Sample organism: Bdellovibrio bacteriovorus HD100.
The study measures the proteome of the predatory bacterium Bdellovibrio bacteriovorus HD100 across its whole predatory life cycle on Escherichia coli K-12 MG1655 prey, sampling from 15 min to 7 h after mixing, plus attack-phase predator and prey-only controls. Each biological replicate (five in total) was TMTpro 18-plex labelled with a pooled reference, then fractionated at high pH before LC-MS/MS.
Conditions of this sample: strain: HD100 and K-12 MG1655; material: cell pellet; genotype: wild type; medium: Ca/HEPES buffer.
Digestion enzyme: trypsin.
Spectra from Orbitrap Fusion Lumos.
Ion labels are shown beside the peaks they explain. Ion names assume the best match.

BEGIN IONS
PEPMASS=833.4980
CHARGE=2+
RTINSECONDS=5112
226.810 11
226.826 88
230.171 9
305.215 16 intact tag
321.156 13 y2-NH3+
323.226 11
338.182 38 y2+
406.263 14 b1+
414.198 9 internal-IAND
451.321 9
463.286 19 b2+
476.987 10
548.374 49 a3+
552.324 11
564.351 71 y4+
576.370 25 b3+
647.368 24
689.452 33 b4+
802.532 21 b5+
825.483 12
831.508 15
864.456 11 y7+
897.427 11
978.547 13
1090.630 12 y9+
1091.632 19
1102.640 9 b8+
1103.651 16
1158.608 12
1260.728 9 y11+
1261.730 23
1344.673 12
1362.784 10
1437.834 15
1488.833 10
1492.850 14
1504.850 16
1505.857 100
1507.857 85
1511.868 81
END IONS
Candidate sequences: {"[+304.2071]-TGILIANDLLYR": "50%", "[+304.2071]-TGILIANDILYR": "50%"}
I/L variants: identical fragment masses.